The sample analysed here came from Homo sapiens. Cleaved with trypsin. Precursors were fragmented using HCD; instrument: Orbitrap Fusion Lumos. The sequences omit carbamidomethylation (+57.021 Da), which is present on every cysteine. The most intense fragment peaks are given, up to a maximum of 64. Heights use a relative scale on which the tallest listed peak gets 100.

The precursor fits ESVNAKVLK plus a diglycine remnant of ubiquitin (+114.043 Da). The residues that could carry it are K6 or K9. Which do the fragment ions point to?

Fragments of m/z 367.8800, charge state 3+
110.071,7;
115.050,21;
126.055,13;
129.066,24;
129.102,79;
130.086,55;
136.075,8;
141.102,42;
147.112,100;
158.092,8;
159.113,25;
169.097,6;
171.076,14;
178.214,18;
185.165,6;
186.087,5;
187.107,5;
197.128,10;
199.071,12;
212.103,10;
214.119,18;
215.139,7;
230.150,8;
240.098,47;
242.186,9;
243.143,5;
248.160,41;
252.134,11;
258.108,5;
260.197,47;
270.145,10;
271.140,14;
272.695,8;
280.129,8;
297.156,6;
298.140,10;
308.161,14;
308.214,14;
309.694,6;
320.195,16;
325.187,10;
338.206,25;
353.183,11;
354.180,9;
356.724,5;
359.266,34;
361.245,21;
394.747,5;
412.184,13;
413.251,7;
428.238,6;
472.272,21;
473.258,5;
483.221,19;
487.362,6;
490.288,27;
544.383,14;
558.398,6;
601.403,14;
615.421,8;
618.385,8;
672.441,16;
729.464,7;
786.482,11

Assigned site K6: ESVNAK(+114.04)VLK. Take y1 at 147.112, y2 at 260.197 and y3 at 359.266: this evidence fits K6 and not K9.

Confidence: 99%
Ion assignments:
mz,ion
147.11,y1 +K
260.20,y2 +L
359.27,y3 +V
601.40,y4 +K(+114.04)
672.44,y5 +A
786.48,y6 +N
129.10,y1-18
130.09,y1-17
242.19,y2-18
199.07,b2-18
298.14,b3-18
412.18,b4-18
483.22,b5-18
413.25,int. AK(+114.04)V